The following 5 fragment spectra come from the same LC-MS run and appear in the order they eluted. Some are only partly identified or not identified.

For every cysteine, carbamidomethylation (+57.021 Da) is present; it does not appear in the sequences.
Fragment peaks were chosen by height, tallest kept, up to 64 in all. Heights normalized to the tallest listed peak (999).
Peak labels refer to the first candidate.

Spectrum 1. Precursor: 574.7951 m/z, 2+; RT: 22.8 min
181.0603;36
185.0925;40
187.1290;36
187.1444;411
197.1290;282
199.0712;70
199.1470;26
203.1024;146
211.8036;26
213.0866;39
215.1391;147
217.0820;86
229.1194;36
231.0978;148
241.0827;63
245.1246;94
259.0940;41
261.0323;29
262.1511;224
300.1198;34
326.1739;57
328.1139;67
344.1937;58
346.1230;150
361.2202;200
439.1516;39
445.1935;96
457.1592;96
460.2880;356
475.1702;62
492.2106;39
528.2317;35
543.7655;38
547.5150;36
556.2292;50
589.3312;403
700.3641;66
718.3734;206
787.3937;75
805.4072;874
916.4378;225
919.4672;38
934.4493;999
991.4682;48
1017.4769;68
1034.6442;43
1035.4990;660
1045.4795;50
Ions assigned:
ion	m/z
y(2) +SR	262.1511
y(3) +V	361.2202
y(4) +V	460.2880
y(5) +E	589.3312
y(6) +E	718.3734
y(7) +S	805.4072
y(8) +E	934.4493
y(9) +T	1035.4990
b(2) +IT	215.1391
y(2)-NH3	245.1246
y(3)-NH3	344.1937
y(6)-H2O	700.3641
y(7)-H2O	787.3937
y(8)-H2O	916.4378
y(9)-H2O	1017.4769
b(2)-H2O	197.1290
b(3)-H2O	326.1739
a(2)	187.1444
ES-H2O internal	199.0712
TE-CO internal	203.1024
TE-H2O internal	213.0866
ES internal	217.0820
EV internal	229.1194
TE internal	231.0978
EE-H2O internal	241.0827
EE internal	259.0940
ESE-H2O internal	328.1139
ESE internal	346.1230
SEEV internal	445.1935
ESEE internal	475.1702
Interpretation: ITESEEVVSR (confident, 99%)
Theoretical neutral mass: 1147.5721 Da; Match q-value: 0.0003; Protein's organism: Homo sapiens

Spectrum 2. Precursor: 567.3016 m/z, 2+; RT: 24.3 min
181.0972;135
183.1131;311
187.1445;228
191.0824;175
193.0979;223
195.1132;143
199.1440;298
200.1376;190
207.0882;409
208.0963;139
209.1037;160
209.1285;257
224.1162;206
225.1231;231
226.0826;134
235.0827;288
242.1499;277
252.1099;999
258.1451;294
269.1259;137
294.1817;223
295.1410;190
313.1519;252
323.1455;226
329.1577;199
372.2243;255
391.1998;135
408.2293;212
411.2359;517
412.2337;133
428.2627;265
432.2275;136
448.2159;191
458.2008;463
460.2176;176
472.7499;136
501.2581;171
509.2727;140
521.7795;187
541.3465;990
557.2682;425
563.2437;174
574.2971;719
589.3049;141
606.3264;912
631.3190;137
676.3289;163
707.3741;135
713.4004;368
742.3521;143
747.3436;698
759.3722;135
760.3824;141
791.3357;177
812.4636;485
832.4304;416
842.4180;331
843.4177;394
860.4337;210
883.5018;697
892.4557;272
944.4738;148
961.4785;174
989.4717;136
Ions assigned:
ion	m/z
y(2) +FK	294.1817
y(3) +N	408.2293
y(4) +T	509.2727
y(5) +P	606.3264
y(6) +T	707.3741
y(8) +NA	892.4557
b(2) +LQ	242.1499
y(3)-NH3	391.1998
y(5)-NH3	589.3049
b(2)-NH3	225.1231
Interpretation: LQNATPTNFK (fairly confident, 90%)
Theoretical neutral mass: 1132.5877 Da; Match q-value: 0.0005; Protein's organism: Homo sapiens

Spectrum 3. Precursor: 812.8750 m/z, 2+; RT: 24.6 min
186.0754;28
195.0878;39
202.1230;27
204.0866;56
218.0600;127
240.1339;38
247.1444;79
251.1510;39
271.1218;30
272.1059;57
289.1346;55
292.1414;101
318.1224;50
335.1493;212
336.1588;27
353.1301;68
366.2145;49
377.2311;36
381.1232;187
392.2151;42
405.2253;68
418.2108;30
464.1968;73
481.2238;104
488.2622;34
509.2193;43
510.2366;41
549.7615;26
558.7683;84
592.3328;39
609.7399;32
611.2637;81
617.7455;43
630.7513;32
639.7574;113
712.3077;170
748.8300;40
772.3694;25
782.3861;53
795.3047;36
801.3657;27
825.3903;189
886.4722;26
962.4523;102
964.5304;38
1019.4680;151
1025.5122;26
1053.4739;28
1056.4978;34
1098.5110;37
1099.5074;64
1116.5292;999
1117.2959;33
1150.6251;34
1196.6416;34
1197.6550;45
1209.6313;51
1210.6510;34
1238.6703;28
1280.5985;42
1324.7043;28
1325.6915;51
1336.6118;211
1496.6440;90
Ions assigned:
ion	m/z
y(2) +CR	335.1493
y(3) +E	464.1968
y(4) +F	611.2637
y(5) +T	712.3077
y(6) +L	825.3903
y(7) +H	962.4523
y(8) +G	1019.4680
y(8)(2+)	510.2366
y(9) +P	1116.5292
y(9)(2+)	558.7683
y(11) +GY	1336.6118
y(12) +C	1496.6440
y(12)(2+)	748.8300
b(2) +KC	289.1346
b(4) +GY	509.2193
y(2)-NH3	318.1224
y(9)-H2O	1098.5110
y(9)-NH3	1099.5074
y(9)-H2O(2+)	549.7615
b(2)-H2O	271.1218
b(2)-NH3	272.1059
a(4)	481.2238
GH internal	195.0878
CG internal	218.0600
HL internal	251.1510
PGH internal	292.1414
CGY internal	381.1232
PGHL internal	405.2253
Interpretation: KCGYPGHLTFECR (confident, 99%)
Theoretical neutral mass: 1623.7286 Da; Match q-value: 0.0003; Protein's organism: Homo sapiens

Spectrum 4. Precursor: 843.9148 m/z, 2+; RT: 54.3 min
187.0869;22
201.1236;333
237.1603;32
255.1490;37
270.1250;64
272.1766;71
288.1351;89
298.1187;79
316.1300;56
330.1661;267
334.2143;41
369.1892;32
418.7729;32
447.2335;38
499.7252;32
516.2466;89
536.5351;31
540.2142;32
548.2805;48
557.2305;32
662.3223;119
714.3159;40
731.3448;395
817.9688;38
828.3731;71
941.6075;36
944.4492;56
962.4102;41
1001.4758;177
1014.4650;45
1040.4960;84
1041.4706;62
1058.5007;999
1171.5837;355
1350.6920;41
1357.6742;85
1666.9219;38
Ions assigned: nothing assigned
Interpretation: unidentified

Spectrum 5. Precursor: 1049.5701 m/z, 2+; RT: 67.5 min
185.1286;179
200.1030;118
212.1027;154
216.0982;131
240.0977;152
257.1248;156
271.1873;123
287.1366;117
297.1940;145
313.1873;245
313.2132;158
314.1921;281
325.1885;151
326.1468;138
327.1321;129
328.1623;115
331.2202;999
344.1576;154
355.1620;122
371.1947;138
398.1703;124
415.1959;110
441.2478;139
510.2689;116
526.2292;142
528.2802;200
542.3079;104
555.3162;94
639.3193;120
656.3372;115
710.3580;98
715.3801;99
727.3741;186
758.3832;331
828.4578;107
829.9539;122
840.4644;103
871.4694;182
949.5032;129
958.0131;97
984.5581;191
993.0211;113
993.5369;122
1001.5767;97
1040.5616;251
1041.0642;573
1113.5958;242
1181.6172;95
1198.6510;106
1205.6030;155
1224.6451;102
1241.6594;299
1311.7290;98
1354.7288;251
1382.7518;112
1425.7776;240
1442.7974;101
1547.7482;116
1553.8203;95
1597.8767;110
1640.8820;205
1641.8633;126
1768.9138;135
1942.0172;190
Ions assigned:
ion	m/z
y(2) +RR	331.2202
y(8)	1001.5767
y(12)	1442.7974
y(17)(2+)	993.0211
b(2) +LA	185.1286
b(3) +Q	313.1873
b(4) +Q	441.2478
b(5) +S	528.2802
b(6) +Q	656.3372
b(7) +A	727.3741
b(8) +L	840.4644
y(2)-NH3	314.1921
y(4)-NH3	542.3079
y(6)-NH3	758.3832
y(7)-NH3	871.4694
y(9)-NH3	1113.5958
y(10)-NH3	1241.6594
y(11)-NH3	1354.7288
y(12)-NH3	1425.7776
y(13)-NH3	1553.8203
y(15)-NH3	1768.9138
b(5)-H2O	510.2689
prec-H2O(2+)	1040.5616
AQ internal	200.1030
QS internal	216.0982
QQ internal	257.1248
SQA internal	287.1366
QQS-H2O internal	326.1468
AQQ internal	328.1623
QQS internal	344.1576
LQE internal	371.1947
AQQS internal	415.1959
prec-H2O(2+) M+1	1041.0642
Interpretation: LAQQSQALQELISELDRR (confident, 99%)
Theoretical neutral mass: 2097.1178 Da; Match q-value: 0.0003; Protein's organism: Homo sapiens

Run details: Organism(s): Homo sapiens. The sample: material: cells (anti-HA immunoprecipitate); genotype: empty vector; treatment: KRAS G12V expression; medium: DMEM high glucose with 10% FBS; extract: anti-HA pull-down, on-bead tryptic digest. The protein sample was treated with trypsin for digestion. Precursors were fragmented using HCD; instrument: Q Exactive.